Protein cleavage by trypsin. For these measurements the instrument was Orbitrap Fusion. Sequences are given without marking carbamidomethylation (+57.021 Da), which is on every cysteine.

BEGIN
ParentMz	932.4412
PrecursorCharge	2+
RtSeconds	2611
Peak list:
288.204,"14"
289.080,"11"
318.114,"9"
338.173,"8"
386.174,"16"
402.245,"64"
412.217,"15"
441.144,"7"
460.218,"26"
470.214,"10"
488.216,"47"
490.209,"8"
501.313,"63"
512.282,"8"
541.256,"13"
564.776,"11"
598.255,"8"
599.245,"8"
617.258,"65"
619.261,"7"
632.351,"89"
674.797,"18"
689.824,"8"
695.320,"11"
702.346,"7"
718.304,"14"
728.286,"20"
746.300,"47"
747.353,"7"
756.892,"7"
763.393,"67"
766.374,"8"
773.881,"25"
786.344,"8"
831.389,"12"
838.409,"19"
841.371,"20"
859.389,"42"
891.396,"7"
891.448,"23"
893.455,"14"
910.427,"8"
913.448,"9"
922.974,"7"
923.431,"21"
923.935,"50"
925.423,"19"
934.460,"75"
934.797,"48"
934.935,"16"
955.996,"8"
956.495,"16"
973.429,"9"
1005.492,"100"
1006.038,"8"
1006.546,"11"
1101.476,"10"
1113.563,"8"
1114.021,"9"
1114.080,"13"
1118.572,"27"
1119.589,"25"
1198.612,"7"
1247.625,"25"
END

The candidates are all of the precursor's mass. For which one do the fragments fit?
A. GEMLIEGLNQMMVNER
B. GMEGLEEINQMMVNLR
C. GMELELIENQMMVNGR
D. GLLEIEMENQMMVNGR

B fits best.

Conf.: secure, 99%
Interpreted peaks:
- y2, 288.204
- b3, 318.114
- y3, 402.245
- a5, 460.218
- b5, 488.216
- y4, 501.313
- b6-H2O, 599.245
- b6, 617.258
- y5, 632.351
- a7, 718.304
- b7-H2O, 728.286
- b7, 746.300
- y6, 763.393
- y13^2, 773.881
- a8, 831.389
- y14^2, 838.409
- b8-H2O, 841.371
- b8, 859.389
- y7, 891.448
- prec-H2O^2, 923.431
- prec-NH3^2, 923.935
- b9, 973.429
- y8, 1005.492
- b10, 1101.476
- y9, 1118.572
- y10, 1247.625